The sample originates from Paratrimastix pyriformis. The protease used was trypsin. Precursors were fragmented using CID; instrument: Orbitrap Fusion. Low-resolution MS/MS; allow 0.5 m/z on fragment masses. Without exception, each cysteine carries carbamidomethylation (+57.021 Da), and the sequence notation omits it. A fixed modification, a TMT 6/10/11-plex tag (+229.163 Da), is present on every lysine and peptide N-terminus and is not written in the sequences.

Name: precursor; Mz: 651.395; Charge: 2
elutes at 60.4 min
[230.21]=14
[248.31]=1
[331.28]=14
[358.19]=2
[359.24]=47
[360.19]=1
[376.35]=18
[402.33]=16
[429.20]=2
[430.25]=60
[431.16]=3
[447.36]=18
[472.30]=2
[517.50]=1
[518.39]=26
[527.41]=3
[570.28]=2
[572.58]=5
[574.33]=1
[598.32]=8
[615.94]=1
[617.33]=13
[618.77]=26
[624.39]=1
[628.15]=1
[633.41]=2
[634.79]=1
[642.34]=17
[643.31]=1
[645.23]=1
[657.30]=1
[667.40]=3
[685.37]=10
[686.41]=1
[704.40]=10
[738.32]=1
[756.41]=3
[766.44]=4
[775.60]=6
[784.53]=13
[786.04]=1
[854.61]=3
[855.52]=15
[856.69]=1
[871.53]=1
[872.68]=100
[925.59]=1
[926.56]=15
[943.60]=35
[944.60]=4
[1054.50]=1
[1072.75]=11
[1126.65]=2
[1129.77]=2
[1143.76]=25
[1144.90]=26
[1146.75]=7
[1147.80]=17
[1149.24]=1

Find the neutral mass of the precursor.
The m/z less the proton mass (1.00728), all multiplied by 2, is 1300.775 Da.

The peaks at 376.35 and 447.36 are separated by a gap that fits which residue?
gap=71.01; residue=alanine (A); residue mass=71.04

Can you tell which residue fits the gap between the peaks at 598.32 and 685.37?
The gap comes to 87.05. The residue that fits is serine (S), residue mass 87.03.

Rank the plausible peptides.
{"EAPASVAAK": "99%"}

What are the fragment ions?
331.28,a1+
358.19,y1-H2O+
359.24,b1+
360.19,b1+ 13C
376.35,y1+
402.33,a2+
429.20,y2-H2O+
430.25,b2+
431.16,b2+ 13C
447.36,y2+
518.39,y3+
527.41,b3+
598.32,b4+
617.33,y4+
642.34,parent-H2O++
667.40,b5-H2O+
685.37,b5+
704.40,y5+
756.41,a6+
766.44,b6-H2O+
775.60,y6+
784.53,b6+
854.61,y7-H2O+
855.52,b7+
856.69,b7+ 13C
872.68,y7+
926.56,b8+
943.60,y8+
944.60,y8+ 13C

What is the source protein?
Membrane bound O-acyl transferase family protein (PAPYR_6822, A0ABQ8ULN4), residues 529 to 537.

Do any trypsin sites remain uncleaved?
No site was missed.